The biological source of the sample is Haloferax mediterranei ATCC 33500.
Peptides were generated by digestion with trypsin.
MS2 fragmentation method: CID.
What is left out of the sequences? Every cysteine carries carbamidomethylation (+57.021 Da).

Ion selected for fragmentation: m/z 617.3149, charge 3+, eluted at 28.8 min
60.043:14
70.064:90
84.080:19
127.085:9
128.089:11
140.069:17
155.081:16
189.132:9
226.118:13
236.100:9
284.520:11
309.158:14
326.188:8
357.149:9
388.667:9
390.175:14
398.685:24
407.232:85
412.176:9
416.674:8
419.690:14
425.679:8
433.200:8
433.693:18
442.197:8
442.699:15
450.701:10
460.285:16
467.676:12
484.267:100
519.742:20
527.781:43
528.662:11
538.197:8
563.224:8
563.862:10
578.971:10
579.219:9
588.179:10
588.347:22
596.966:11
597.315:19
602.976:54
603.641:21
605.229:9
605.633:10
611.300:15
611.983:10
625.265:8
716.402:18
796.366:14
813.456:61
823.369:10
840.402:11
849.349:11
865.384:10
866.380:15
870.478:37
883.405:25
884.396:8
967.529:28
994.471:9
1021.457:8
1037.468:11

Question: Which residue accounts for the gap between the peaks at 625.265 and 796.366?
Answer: Subtraction gives 171.101, which matches the residue mass of lysine (K) with carbamylation (171.101).

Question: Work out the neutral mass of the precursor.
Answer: 1848.923 Da, the result of (m/z minus 1.00728) times 3.

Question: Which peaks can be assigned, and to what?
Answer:
* 460.285 = y4
* 588.347 = y5 +Q
* 716.402 = y7 +GA
* 813.456 = y8 +P
* 407.232 = y8(2+)
* 870.478 = y9 +G
* 967.529 = y10 +P
* 484.267 = y10(2+)
* 527.781 = y11(2+) +S
* 155.081 = b2 +GP
* 625.265 = b7
* 796.366 = b8 +K[+43.0058]
* 398.685 = b8(2+)
* 883.405 = b9 +S
* 442.197 = b9(2+)
* 1037.468 = b11 +PG
* 390.175 = b8-NH3(2+)
* 865.384 = b9-H2O
* 866.380 = b9-NH3
* 433.200 = b9-H2O(2+)
* 433.693 = b9-NH3(2+)
* 127.085 = a2
* 611.300 = precursor-H2O(3+)
* 226.118 = int(PGA)
* 357.149 = int(NQN)
* 60.043 = Imm-S
* 70.064 = Imm-P

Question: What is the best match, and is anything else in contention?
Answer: GPGGNQNK[+43.0058]SPGPGAQATIR
Assignment confidence: 90%
Next best: -

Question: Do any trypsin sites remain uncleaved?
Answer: Zero.

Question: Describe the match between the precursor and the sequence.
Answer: theoretical_mz=617.3136; error=+2.1 ppm.

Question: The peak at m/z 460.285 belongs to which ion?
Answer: Identity of m/z 460.285: y4 - the last 4 residues (ATIR), charge 1+.